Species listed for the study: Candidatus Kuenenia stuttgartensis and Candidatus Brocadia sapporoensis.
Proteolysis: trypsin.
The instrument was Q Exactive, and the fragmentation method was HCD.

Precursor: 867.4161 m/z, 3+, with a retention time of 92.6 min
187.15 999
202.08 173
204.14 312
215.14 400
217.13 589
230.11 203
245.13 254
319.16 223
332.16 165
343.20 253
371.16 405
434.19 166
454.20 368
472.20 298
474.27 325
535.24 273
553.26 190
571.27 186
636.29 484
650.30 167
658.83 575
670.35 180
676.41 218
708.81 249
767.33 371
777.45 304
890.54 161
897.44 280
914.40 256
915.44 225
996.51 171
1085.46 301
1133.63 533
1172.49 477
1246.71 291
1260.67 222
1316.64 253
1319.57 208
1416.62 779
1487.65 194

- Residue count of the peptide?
  25 residues.

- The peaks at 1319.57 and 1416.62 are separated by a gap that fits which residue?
  That is a gap of 97.05, so it matches proline (P) (residue mass 97.05).

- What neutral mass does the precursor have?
  (m/z − 1.00728) × 3 = 2599.226 Da.

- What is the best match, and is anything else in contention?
  TIQTPASDTVVAPFSGNFMTTDDGK - confident

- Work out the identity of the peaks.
  187.15 a2 | 204.14 y2 | 215.14 b2 | 217.13 int. PF-CO | 230.11 int. QT | 245.13 int. PF | 319.16 y3 | 332.16 int. PFS | 343.20 b3 | 371.16 int. PASD | 434.19 y4 | 472.20 int. PASDT | 535.24 y5 | 571.27 int. PASDTV | 636.29 y6 | 650.30 int. PFSGNF | 708.81 y13++ | 767.33 y7 | 897.44 b9-H2O | 914.40 y8 | 915.44 b9 | 996.51 b10-H2O | 1085.46 y10 | 1172.49 y11 | 1319.57 y12 | 1416.62 y13 | 1487.65 y14